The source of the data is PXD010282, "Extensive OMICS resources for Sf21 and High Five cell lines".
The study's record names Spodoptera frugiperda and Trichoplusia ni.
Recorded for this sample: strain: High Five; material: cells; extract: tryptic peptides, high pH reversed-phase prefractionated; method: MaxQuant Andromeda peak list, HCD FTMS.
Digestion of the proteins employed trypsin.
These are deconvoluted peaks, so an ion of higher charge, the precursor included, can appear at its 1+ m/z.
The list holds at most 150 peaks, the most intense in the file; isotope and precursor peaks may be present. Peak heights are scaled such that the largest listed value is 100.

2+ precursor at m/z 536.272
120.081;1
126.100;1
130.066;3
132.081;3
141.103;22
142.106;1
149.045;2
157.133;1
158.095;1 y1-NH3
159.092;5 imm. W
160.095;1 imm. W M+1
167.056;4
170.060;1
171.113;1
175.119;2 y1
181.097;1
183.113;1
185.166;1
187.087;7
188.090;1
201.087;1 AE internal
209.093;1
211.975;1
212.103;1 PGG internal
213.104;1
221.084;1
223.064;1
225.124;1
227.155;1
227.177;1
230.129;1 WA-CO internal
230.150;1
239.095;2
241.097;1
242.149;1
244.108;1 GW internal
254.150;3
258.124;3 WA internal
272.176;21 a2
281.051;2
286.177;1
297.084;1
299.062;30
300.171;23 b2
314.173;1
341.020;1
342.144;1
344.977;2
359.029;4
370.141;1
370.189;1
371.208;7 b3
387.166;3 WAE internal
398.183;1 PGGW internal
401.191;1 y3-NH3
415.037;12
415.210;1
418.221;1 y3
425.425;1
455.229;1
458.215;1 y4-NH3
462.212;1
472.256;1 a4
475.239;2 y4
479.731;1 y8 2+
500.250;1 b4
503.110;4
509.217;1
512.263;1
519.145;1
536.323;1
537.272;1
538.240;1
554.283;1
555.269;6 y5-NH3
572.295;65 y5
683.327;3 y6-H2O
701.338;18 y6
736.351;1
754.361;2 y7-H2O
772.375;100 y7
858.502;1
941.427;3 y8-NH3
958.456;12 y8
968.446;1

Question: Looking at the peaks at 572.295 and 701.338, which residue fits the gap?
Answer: Observed 129.043, residue mass 129.043, matched to glutamate (E).

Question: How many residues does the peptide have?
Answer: Residue count: 9.

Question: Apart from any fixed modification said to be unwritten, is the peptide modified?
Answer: No, nothing to report.

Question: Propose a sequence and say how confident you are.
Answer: LWAEPGGWR - near certain, 99%